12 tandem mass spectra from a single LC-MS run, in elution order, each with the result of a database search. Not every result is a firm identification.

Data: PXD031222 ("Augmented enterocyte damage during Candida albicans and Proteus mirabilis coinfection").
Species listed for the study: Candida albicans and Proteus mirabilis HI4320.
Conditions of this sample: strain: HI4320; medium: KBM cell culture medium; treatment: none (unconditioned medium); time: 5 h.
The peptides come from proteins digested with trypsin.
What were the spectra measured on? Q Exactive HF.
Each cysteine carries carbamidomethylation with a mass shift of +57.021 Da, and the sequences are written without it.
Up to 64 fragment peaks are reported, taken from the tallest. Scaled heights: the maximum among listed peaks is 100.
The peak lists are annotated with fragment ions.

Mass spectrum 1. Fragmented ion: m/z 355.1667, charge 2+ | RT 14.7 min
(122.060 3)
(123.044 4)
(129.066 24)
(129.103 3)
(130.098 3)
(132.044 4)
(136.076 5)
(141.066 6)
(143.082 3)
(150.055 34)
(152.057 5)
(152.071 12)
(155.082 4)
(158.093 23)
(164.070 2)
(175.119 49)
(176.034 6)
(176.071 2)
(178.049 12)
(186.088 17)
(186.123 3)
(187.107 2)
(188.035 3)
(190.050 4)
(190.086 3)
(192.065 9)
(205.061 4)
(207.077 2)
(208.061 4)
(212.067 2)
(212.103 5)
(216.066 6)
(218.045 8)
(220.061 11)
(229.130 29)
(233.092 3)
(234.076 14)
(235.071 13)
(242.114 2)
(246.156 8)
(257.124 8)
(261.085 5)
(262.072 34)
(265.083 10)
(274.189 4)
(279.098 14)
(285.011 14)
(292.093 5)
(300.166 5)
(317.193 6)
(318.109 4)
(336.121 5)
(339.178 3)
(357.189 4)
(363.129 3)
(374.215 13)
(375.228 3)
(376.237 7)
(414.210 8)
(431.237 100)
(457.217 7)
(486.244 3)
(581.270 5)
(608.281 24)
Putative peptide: none found

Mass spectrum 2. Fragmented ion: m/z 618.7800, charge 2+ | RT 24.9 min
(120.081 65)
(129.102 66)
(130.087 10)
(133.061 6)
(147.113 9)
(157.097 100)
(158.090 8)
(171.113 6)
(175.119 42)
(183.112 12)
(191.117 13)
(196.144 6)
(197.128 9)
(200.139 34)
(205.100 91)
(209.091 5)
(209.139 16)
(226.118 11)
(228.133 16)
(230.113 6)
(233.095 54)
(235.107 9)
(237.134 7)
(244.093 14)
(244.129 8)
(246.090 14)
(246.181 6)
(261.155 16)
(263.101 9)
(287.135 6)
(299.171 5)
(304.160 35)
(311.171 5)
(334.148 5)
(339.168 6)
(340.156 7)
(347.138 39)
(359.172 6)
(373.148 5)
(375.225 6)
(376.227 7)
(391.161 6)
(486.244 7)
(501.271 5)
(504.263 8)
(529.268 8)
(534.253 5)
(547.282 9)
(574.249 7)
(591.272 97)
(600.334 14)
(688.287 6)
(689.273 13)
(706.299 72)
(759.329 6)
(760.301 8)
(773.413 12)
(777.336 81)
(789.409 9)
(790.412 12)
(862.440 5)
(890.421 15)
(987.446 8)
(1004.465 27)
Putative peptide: unidentified

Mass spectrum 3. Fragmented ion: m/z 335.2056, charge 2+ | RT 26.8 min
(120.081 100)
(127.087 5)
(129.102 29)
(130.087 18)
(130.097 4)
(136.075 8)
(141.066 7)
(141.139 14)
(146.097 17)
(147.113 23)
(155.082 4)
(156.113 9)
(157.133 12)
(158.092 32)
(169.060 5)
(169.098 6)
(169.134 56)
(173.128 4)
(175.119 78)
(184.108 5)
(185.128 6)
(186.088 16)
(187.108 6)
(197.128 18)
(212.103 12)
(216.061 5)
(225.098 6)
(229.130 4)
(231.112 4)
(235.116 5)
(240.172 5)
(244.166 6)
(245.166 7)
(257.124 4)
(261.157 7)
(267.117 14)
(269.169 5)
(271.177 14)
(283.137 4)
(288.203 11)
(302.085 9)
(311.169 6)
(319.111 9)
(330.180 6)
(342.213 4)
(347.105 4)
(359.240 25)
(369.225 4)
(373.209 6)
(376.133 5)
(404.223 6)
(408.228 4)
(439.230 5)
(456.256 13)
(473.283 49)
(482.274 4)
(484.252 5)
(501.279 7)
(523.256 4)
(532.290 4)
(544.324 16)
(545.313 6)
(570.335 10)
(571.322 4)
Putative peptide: no reliable match

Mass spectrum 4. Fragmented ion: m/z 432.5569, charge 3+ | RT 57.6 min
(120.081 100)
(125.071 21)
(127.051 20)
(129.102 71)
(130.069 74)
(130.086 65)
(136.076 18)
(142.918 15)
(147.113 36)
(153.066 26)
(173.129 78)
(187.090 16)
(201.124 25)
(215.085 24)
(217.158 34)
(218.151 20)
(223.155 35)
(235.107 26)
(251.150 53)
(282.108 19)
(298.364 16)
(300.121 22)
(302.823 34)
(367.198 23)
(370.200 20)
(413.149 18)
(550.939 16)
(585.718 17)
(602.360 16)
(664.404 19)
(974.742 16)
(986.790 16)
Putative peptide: unidentified

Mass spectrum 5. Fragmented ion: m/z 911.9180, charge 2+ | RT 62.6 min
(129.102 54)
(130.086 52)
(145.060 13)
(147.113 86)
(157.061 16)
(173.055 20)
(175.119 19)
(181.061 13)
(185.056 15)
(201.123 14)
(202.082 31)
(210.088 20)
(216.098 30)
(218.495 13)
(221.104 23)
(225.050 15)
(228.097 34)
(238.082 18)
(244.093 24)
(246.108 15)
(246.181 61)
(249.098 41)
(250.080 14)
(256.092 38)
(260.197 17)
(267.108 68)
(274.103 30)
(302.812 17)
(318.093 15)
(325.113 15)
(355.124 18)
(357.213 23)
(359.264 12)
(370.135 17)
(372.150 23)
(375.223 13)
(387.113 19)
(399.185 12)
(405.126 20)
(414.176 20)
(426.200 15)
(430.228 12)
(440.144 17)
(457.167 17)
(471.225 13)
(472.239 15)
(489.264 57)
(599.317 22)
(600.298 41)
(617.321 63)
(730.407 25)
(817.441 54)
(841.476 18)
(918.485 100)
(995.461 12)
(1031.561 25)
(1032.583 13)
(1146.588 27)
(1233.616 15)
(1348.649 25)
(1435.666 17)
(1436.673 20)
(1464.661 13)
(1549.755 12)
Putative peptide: no confident match

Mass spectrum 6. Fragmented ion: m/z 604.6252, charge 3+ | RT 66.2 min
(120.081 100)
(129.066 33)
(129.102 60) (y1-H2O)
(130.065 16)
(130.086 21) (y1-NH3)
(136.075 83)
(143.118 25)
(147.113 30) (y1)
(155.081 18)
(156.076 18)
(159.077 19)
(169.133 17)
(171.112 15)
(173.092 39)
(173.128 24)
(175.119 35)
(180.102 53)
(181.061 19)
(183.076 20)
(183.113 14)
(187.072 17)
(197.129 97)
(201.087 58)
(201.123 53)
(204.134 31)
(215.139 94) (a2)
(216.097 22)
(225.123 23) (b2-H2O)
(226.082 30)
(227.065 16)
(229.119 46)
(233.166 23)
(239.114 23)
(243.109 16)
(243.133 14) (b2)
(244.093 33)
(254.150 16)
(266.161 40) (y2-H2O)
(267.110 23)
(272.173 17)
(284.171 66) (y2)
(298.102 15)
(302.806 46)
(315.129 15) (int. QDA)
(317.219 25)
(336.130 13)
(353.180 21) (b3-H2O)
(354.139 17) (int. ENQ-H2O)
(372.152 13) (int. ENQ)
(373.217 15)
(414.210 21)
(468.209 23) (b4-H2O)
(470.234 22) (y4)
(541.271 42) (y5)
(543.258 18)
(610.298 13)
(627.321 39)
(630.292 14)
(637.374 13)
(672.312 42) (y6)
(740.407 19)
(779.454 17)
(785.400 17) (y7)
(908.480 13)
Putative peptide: EIQDAVENQLMAGEHK (probable)
Elemental formula: C75H122N22O28S; Order not fixed by the main ion series: E1-I2, Q3-Q9, G13-E14

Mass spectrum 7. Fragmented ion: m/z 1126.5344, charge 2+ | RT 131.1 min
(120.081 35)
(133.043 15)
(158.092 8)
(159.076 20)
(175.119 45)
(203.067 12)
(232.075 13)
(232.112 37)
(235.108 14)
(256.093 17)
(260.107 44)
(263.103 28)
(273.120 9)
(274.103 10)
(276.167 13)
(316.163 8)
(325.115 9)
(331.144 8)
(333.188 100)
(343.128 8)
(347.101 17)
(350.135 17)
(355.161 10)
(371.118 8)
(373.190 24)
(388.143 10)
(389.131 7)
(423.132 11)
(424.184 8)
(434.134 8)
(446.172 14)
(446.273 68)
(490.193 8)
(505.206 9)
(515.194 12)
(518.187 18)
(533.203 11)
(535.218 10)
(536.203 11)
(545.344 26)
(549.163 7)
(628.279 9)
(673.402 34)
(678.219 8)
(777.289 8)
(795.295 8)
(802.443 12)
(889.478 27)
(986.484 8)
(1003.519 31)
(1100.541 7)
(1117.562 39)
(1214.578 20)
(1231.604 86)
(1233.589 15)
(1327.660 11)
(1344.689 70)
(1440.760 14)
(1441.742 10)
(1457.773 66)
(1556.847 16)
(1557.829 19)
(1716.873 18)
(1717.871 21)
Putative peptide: not identified

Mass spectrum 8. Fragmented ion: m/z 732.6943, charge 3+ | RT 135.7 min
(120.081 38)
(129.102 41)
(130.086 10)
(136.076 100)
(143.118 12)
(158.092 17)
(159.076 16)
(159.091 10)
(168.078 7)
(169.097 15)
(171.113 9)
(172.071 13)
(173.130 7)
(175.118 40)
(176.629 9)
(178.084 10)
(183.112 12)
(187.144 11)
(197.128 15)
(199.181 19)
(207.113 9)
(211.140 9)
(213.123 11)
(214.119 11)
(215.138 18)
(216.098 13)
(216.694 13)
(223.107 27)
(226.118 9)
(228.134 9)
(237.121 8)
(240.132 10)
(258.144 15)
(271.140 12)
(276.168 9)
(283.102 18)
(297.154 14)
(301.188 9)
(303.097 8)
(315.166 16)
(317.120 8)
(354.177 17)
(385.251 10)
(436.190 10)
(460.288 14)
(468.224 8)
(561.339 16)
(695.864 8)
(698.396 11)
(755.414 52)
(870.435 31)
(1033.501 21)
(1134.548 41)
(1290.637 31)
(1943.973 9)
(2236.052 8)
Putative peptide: no peptide assigned

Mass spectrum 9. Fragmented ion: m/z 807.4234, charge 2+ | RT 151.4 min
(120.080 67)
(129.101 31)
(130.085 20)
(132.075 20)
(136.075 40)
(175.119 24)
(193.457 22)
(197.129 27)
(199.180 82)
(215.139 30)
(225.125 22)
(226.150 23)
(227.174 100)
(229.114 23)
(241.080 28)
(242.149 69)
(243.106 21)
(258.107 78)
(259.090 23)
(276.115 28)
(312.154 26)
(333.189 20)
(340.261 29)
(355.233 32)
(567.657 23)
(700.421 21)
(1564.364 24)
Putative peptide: unassigned

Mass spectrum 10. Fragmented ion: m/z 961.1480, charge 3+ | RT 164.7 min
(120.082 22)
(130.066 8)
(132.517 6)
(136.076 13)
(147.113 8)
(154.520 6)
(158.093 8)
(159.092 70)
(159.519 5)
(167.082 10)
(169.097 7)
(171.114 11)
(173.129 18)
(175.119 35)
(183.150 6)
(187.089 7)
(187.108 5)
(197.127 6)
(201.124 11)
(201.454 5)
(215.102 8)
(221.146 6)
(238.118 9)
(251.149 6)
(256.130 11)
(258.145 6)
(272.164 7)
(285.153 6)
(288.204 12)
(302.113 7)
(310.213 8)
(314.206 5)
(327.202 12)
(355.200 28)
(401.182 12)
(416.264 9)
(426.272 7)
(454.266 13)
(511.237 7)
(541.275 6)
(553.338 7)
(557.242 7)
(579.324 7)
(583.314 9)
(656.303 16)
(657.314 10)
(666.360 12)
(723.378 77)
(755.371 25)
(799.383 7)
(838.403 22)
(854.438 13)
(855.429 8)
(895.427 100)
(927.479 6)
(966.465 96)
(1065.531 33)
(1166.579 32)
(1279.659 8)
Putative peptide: no confident match

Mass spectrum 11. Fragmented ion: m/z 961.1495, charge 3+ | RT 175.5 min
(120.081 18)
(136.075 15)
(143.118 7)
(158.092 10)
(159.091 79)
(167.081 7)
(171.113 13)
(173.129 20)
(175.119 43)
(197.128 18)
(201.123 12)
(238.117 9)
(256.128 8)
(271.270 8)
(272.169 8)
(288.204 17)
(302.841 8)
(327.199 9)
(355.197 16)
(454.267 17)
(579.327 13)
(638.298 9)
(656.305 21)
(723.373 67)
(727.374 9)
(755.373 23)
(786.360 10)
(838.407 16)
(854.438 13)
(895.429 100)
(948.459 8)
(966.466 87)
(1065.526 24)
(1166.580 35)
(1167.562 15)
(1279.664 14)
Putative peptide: no reliable match

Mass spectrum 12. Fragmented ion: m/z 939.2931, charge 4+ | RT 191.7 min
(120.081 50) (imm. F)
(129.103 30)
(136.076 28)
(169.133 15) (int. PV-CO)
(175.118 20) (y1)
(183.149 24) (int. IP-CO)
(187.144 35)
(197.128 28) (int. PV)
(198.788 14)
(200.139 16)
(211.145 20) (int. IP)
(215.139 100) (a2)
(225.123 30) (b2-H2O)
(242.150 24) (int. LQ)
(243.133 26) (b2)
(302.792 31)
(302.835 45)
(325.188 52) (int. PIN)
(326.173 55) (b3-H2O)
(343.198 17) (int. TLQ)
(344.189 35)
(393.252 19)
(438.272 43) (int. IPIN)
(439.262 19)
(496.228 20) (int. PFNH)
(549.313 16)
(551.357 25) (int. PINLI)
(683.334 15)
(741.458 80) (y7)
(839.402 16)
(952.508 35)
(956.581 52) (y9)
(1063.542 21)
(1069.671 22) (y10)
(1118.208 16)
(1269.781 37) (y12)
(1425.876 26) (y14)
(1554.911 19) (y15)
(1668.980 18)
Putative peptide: ELTLQPFNHPVFIPINLILEGVSLLSKPVSLGLR (uncertain)